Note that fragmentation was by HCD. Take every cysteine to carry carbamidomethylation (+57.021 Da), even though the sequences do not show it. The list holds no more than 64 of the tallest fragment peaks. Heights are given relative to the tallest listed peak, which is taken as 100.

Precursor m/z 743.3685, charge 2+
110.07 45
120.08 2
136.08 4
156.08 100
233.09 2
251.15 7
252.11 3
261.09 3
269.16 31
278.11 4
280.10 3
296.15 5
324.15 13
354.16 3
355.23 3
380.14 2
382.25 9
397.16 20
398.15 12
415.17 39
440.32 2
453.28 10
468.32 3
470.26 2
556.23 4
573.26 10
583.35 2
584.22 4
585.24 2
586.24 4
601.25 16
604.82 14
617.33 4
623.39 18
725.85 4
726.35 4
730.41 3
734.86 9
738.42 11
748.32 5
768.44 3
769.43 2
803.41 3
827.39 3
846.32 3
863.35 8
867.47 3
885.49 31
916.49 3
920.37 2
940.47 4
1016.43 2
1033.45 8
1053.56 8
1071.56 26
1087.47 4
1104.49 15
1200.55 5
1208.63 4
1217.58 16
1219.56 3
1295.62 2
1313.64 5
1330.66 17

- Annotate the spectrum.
  156.08 y1, 269.16 y2, 382.25 y3, 453.28 y4, 623.39 y6, 738.42 y7, 885.49 y8, 1071.56 y9, 1208.63 y10, 604.82 y10++, 278.11 b2, 415.17 b3, 601.25 b4, 748.32 b5, 863.35 b6, 920.37 b7, 1033.45 b8, 1104.49 b9, 1217.58 b10, 1330.66 b11, 251.15 y2-H2O, 867.47 y8-H2O, 1053.56 y9-H2O, 261.09 b2-NH3, 397.16 b3-H2O, 398.15 b3-NH3, 584.22 b4-NH3, 846.32 b6-NH3, 1016.43 b8-NH3, 1087.47 b9-NH3, 1200.55 b10-NH3, 1313.64 b11-NH3, 573.26 a4, 734.86 precursor-NH3++, 252.11 int(NH), 296.15 int(HW-CO), 324.15 int(HW), 355.23 int(GLAL), 586.24 int(HWFD), 110.07 imm(H), 120.08 imm(F), 136.08 imm(Y)

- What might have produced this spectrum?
  1. YNHWFDGLALLH | 0.98

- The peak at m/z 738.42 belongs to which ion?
  The m/z 738.42 peak is y7, meaning the last 7 residues (DGLALLH), charge 1+.

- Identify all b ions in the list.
  b2, b3, b4, b5, b6, b7, b8, b9, b10 and b11.